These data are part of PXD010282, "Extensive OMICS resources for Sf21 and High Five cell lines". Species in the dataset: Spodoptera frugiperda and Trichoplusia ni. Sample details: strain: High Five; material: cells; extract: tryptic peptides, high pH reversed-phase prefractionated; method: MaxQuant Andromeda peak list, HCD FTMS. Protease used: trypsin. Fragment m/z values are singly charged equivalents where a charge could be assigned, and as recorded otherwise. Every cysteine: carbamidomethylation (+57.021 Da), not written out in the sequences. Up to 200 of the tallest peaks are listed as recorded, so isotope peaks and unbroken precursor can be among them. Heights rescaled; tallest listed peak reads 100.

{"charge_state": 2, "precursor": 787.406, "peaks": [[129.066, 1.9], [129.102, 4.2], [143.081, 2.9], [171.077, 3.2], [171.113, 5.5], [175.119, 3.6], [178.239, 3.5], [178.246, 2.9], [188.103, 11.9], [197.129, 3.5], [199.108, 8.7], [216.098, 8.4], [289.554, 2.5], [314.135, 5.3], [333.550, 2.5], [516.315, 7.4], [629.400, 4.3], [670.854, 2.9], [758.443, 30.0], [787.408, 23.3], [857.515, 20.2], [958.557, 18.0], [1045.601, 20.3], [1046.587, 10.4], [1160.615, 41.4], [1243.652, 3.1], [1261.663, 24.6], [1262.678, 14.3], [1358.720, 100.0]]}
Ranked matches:
#1 NTPTDSTVEIVIER, probability 0.99
PTMs: none
Formula: C66H112N18O26
Intensity explained: 87%
Neutral mass: 1572.797 Da
Fragment annotation:
m/z 171.11: internal TP-28
m/z 175.12: y1
m/z 188.10: a2
m/z 199.11: internal TP
m/z 216.10: b2
m/z 314.14: internal PTD
m/z 516.32: y4
m/z 629.40: y5
m/z 670.85: y12-18^2
m/z 758.44: y6
m/z 787.41: parent^2
m/z 857.52: y7
m/z 958.56: y8
m/z 1045.60: y9
m/z 1160.62: y10
m/z 1243.65: y11-18
m/z 1261.66: y11
m/z 1358.72: y12